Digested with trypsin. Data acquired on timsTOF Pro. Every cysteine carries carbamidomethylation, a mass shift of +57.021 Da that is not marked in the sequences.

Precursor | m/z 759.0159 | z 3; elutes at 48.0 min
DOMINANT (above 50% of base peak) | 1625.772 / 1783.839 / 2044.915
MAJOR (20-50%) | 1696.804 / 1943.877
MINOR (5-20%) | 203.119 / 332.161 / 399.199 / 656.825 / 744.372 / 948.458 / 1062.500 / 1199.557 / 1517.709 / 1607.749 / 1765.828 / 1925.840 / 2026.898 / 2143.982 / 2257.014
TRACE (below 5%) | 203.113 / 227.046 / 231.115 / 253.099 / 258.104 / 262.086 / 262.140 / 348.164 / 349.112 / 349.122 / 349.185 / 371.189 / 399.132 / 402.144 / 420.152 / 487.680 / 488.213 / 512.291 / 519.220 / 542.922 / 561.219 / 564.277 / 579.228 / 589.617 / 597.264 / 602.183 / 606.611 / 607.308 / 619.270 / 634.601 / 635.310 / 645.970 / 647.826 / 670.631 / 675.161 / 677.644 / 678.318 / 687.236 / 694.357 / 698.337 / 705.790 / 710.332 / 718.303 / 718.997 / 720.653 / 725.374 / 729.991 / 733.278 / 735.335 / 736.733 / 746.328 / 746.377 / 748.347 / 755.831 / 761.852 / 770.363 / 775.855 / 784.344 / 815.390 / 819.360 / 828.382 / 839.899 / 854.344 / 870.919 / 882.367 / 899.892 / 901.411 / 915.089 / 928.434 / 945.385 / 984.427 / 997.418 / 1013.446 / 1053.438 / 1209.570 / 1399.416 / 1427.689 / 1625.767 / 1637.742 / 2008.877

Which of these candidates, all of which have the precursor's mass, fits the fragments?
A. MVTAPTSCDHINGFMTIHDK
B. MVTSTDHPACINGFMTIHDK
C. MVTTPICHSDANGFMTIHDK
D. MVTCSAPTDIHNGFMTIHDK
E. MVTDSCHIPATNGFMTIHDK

D
The number of matched b and y ions is 14 for A, 12 for B, 12 for C, 18 for D and 12 for E.

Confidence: high, 99%
Fragment matches: {"203.119": "a2", "231.115": "b2", "262.086": "int. TC", "262.140": "y2", "332.161": "b3", "399.199": "y3", "420.152": "int. TCSA", "561.219": "b5-H2O", "564.277": "int. PTDIH", "579.228": "b5", "647.826": "y11-H2O²⁺", "656.825": "y11²⁺", "678.318": "int. PTDIHN", "744.372": "y6", "839.899": "y15-H2O²⁺", "882.367": "b16²⁺", "945.385": "b9-H2O", "948.458": "y8", "1062.500": "y9", "1199.557": "y10", "1427.689": "y12", "1607.749": "y14-H2O", "1625.772": "y14", "1696.804": "y15", "1765.828": "y16-H2O", "1783.839": "y16", "1925.840": "y17-H2O", "1943.877": "y17", "2026.898": "y18-H2O", "2044.915": "y18", "2143.982": "y19"}